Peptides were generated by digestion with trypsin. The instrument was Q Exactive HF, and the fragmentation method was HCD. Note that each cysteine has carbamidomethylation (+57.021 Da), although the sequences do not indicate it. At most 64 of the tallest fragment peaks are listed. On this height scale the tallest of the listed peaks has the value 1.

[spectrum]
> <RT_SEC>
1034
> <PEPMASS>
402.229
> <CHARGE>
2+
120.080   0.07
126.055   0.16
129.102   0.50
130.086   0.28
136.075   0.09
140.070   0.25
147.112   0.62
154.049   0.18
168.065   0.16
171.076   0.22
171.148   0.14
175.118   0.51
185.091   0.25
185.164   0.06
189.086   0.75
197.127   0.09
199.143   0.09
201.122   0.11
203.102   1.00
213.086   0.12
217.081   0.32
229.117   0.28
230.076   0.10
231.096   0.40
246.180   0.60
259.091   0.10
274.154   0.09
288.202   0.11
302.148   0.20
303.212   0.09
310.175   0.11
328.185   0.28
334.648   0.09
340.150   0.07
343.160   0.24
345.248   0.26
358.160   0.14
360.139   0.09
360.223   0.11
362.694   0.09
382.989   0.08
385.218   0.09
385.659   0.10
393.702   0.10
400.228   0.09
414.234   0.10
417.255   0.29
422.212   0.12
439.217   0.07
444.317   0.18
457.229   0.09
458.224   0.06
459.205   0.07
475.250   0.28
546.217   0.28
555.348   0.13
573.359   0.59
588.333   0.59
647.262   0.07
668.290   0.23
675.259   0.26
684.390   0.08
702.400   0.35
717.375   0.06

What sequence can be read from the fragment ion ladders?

Since the precursor at m/z 402.229 has charge 2+, its neutral mass is 802.443 Da.

Beginning at water plus a proton (19.018), read the y ions from the C-terminus:
y1 147.112: +128.094 = K
y2 246.180: +99.068 = V
y3 345.248: +99.068 = V
y4 444.317: +99.069 = V
y5 573.359: +129.042 = E
y6 702.400: +129.041 = E
From the last y ion up to MH+: 101.05 = T

Reading from the N-terminal end, the b series starts at a proton (1.007):
b2 231.096: +230.089 = a gap that could be E + T
b3 360.139: +129.043 = E
b4 459.205: +99.066 = V
Last b ion to MH+ minus water: 326.24 = a gap, not read here

The spectrum matches TEEVVVK, whose calculated mass is 802.444 Da.

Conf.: 99%
Explained peaks: 203.10 -> a2, 147.11 -> y1, 246.18 -> y2, 573.36 -> y5, 129.10 -> y1-H2O, 231.10 -> b2, 702.40 -> y6, 328.19 -> int. EVV, 130.09 -> y1-NH3, 345.25 -> y3, 444.32 -> y4, 358.16 -> int. EEV, 555.35 -> y5-H2O, 213.09 -> b2-H2O, 310.18 -> int. EVV-H2O, 360.14 -> b3, 457.23 -> int. EEVV, 684.39 -> y6-H2O, 340.15 -> int. EEV-H2O, 459.21 -> b4